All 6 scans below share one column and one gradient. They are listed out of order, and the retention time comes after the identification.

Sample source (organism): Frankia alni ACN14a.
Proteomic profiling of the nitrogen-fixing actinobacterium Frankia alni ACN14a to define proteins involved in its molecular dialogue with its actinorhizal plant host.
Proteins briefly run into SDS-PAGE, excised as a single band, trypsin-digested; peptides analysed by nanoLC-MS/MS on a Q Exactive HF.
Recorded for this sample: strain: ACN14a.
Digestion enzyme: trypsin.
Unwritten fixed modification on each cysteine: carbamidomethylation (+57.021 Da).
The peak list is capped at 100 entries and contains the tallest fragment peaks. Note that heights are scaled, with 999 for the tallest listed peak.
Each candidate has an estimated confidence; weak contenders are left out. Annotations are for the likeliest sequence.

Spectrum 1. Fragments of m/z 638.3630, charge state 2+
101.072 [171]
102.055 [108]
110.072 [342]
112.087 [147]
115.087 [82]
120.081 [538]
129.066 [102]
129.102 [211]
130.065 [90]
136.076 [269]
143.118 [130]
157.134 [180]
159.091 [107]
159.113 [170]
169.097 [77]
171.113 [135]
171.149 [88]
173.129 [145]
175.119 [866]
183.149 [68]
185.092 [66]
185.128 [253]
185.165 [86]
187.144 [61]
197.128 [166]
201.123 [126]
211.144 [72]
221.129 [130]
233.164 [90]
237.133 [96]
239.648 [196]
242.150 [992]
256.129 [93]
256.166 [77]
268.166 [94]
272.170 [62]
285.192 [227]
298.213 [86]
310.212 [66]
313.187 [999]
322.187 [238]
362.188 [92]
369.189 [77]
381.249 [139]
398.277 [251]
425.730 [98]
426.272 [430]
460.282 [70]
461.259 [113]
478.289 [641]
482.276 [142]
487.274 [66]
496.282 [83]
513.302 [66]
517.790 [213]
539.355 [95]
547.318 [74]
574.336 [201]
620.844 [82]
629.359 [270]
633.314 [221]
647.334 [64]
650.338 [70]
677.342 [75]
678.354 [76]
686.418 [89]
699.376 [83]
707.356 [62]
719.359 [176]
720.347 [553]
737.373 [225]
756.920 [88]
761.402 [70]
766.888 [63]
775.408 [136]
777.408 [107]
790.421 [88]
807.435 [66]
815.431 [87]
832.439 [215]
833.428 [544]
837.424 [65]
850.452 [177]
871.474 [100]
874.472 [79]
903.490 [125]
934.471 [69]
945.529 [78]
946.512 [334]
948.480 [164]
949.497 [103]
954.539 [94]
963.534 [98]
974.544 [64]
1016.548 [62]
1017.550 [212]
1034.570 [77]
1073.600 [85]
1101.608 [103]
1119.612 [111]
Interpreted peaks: 313.187 -> b4 | 242.150 -> b3 | 175.119 -> y1 | 478.289 -> y3 | 720.347 -> y6-NH3 | 833.428 -> y7-NH3 | 120.081 -> F immonium | 426.272 -> b5 | 946.512 -> y8-NH3 | 629.359 -> precursor-H2O^2+ | 185.128 -> int(AL) | 398.277 -> a5 | 322.187 -> y2 | 285.192 -> a4 | 737.373 -> y6 | 633.314 -> y5-NH3 | 832.439 -> y7-H2O | 517.790 -> y9^2+ | 1017.550 -> y9-NH3 | 574.336 -> y10^2+ | 157.134 -> int(AL-CO) | 850.452 -> y7 | 719.359 -> y6-H2O | 101.072 -> a2 | 112.087 -> R-NH3 immonium | 173.129 -> int(LS-CO) | 482.276 -> y8^2+ | 201.123 -> int(LS) | 461.259 -> y3-NH3 | 1101.608 -> b11 | 129.066 -> b2 | 963.534 -> y8 | 425.730 -> y7^2+ | 539.355 -> b6 | 954.539 -> b10 | 298.213 -> int(LAL) | 945.529 -> y8-H2O | 256.166 -> int(ALA) | 369.189 -> y6^2+ | 1034.570 -> y9 | 650.338 -> y5 | 460.282 -> y3-H2O
Leading candidate: GALALLSGDRFR - 99%
RT (min): 45.0

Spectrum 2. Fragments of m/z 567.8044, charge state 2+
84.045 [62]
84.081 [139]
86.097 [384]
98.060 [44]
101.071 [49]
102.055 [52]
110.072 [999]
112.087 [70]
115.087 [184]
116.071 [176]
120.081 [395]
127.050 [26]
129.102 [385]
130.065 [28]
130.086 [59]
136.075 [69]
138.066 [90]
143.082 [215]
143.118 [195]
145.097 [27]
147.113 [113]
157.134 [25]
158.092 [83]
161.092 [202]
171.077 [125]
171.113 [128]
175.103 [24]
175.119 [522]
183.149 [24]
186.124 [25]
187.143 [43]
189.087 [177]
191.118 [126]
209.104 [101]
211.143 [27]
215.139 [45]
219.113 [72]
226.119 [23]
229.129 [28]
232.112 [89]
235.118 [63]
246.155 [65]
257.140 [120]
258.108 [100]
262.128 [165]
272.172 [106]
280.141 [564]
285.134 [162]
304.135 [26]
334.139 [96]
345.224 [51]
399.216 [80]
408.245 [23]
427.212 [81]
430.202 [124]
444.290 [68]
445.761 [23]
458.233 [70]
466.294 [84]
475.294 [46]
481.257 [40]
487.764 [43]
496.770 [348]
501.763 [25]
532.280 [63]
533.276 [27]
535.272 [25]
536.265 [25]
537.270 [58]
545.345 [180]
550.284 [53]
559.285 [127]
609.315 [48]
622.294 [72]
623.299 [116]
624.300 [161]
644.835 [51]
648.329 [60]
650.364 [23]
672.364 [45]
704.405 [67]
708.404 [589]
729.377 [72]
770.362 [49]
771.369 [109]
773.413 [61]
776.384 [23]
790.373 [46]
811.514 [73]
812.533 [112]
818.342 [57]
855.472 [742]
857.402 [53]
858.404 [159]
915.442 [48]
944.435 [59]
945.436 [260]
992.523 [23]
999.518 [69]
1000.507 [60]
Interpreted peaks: 110.072 -> H immonium | 855.472 -> y7 | 708.404 -> y6 | 280.141 -> b3 | 175.119 -> y1 | 120.081 -> F immonium | 496.770 -> y8^2+ | 143.082 -> b2 | 143.118 -> int(VA-CO) | 115.087 -> a2 | 545.345 -> y5 | 262.128 -> b3-H2O | 285.134 -> int(HF) | 171.113 -> int(VA) | 559.285 -> precursor-NH3^2+ | 257.140 -> int(HF-CO) | 209.104 -> int(AH) | 158.092 -> y1-NH3 | 427.212 -> b4 | 399.216 -> a4 | 112.087 -> R-NH3 immonium | 136.075 -> Y immonium | 444.290 -> y4 | 246.155 -> y2 | 532.280 -> y9^2+ | 345.224 -> y3 | 487.764 -> y8-H2O^2+ | 229.129 -> y2-NH3 | 992.523 -> y8
Leading candidate: AAHFYTVVAR - 99%
Probable second peptide in the scan: SYHGATGGSITLTGEPR (3+, m/z 568.62): 272.172 -> y2 | 458.233 -> y4 | 672.364 -> y6 | 773.413 -> y7 | 818.342 -> b9
RT (min): 27.6

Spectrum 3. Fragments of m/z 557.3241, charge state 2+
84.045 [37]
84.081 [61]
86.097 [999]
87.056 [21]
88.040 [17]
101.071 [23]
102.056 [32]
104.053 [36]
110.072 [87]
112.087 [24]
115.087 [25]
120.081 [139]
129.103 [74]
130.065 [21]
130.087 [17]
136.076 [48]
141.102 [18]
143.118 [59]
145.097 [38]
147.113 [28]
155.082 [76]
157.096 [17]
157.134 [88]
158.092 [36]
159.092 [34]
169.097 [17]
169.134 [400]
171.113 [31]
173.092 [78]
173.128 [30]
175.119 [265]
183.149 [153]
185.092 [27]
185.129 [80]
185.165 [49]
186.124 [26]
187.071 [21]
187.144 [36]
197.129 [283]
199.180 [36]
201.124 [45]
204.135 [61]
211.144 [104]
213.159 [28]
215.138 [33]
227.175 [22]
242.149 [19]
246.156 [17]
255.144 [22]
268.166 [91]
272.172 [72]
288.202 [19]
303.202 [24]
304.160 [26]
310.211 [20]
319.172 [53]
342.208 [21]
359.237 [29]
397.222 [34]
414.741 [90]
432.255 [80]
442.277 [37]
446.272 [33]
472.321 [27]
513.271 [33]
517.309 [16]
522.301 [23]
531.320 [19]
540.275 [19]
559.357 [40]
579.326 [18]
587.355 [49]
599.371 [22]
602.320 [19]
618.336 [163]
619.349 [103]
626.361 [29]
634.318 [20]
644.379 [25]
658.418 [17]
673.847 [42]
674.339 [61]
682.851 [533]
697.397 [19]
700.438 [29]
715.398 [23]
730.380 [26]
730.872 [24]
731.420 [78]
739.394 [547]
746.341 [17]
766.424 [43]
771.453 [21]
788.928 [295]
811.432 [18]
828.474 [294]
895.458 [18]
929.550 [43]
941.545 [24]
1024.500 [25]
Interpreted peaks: 86.097 -> L/I immonium | 828.474 -> y7 | 175.119 -> y1 | 618.336 -> y5 | 268.166 -> b3-H2O | 414.741 -> y7^2+ | 432.255 -> y4 | 173.092 -> b2 | 731.420 -> y6 | 155.082 -> b2-H2O | 319.172 -> y3 | 145.097 -> a2 | 158.092 -> y1-NH3 | 159.092 -> W immonium | 397.222 -> int(PLW) | 112.087 -> R-NH3 immonium
Leading candidate: ATLPLWLGSR - 99%
RT (min): 54.6

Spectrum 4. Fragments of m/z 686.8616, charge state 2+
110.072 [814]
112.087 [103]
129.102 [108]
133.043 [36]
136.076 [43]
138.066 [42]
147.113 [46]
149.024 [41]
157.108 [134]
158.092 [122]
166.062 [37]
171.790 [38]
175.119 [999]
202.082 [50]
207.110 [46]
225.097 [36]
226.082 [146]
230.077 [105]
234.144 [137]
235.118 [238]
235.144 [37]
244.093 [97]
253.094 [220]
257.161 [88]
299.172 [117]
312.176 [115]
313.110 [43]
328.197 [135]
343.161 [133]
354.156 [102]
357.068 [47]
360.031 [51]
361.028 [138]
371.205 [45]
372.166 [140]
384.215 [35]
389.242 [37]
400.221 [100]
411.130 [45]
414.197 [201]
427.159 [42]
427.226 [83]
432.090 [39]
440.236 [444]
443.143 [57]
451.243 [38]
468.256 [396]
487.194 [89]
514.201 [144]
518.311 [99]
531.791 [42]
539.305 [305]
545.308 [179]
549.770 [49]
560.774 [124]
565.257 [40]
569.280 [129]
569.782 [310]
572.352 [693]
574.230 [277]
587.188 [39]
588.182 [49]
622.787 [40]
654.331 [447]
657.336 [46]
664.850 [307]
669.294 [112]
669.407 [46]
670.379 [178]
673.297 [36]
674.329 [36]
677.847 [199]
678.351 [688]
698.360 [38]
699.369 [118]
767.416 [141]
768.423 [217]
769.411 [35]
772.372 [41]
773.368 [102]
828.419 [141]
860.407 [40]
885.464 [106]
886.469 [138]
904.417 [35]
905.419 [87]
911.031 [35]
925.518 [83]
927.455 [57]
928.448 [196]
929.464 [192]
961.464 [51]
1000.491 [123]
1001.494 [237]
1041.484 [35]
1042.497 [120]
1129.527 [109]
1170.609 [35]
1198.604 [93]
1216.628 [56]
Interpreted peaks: 175.119 -> y1 | 678.351 -> precursor-NH3^2+ | 677.847 -> precursor-H2O^2+ | 929.464 -> b9 | 545.308 -> y5 | 828.419 -> b8 | 157.108 -> y1-H2O | 158.092 -> y1-NH3 | 699.369 -> b7 | 112.087 -> R-NH3 immonium | 1198.604 -> b12 | 427.226 -> y4-NH3 | 1216.628 -> y12 | 961.464 -> y9 | 860.407 -> y8 | 1170.609 -> a12
Leading candidate: RAALTGEETPTAR - 99%
Probable second peptide in the scan: AYHDSVVMPHSK (2+, m/z 685.83): 147.113 -> y1 | 234.144 -> y2 | 371.205 -> y3 | 372.166 -> b3 | 468.256 -> y4 | 487.194 -> b4 | 673.297 -> b6 | 698.360 -> y6
RT (min): 16.1

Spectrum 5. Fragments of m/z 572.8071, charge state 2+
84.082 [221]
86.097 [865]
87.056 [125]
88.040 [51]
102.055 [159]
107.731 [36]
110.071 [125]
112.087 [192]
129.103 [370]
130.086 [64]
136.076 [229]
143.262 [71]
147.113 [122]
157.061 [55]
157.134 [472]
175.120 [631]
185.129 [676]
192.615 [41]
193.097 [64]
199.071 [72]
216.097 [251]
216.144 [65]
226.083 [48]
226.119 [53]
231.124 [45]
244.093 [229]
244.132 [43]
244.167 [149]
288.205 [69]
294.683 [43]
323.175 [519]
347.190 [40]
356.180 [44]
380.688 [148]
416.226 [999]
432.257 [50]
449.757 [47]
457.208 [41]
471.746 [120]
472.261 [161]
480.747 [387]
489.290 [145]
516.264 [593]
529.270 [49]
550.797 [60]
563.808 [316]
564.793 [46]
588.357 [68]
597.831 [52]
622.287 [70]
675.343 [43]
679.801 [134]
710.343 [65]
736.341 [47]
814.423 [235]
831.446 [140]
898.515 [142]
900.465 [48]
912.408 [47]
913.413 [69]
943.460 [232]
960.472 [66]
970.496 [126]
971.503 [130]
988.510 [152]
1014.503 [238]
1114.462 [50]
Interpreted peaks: 416.226 -> y8^2+ | 86.097 -> L/I immonium | 185.129 -> b2 | 175.120 -> y1 | 516.264 -> y10^2+ | 157.134 -> a2 | 480.747 -> y9^2+ | 563.808 -> precursor-H2O^2+ | 1014.503 -> y10-NH3 | 814.423 -> y8-NH3 | 943.460 -> y9-NH3 | 112.087 -> R-NH3 immonium | 472.261 -> y4-NH3 | 102.055 -> E immonium | 489.290 -> y4 | 831.446 -> y8 | 971.503 -> b10 13C | 970.496 -> b10 | 471.746 -> y9-H2O^2+ | 588.357 -> y5 | 294.683 -> y5^2+
Leading candidate: IAEGGEVTGRR - 99%
Probable second peptide in the scan: NEIDKSDSDYDREK (3+, m/z 571.92): 147.113 -> y1 | 244.093 -> b2 | 432.257 -> y3 | 710.343 -> y5 | 912.408 -> y7 | 1114.462 -> y9
RT (min): 11.5

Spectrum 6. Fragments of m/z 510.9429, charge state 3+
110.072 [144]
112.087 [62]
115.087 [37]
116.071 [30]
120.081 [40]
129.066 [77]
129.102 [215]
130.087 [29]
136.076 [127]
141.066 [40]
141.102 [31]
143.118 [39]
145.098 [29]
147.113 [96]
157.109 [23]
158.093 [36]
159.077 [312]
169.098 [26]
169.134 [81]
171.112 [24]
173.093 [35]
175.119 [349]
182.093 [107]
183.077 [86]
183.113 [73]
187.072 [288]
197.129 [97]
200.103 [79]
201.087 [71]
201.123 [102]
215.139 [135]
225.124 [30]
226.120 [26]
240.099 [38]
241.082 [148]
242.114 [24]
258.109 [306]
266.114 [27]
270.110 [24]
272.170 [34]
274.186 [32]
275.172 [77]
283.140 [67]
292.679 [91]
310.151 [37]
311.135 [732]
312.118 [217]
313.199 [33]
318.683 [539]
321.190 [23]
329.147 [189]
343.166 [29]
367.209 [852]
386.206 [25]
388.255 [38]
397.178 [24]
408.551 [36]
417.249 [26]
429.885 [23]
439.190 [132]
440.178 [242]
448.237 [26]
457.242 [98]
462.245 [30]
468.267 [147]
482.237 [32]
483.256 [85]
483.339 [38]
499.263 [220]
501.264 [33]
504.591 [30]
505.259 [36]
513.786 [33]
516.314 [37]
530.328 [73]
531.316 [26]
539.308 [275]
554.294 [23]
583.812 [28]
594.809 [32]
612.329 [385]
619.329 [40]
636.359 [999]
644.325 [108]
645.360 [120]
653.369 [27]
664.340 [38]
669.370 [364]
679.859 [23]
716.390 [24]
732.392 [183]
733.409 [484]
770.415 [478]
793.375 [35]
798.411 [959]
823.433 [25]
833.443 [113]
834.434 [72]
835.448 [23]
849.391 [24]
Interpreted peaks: 636.359 -> y6 | 798.411 -> b8 | 367.209 -> y7^2+ | 318.683 -> y6^2+ | 733.409 -> y7 | 770.415 -> a8 | 669.370 -> b7 | 175.119 -> y1 | 159.077 -> int(AD-CO) | 187.072 -> int(AD) | 539.308 -> y5 | 499.263 -> b5 | 129.102 -> a2 | 468.267 -> y4 | 110.072 -> H immonium | 129.066 -> int(AG) | 112.087 -> R-NH3 immonium | 619.329 -> y6-NH3 | 143.118 -> int(LG-CO) | 158.093 -> y1-NH3 | 313.199 -> b3 | 482.237 -> b5-NH3 | 274.186 -> y2 | 141.102 -> int(PA-CO) | 462.245 -> int(PAGHV) | 226.120 -> int(PAG) | 169.098 -> int(PA) | 448.237 -> b9^2+ | 171.112 -> int(LG) | 716.390 -> y7-NH3 | 157.109 -> y1-H2O
Leading candidate: GVRADLGEPPAGHVR - 99%
RT (min): 20.2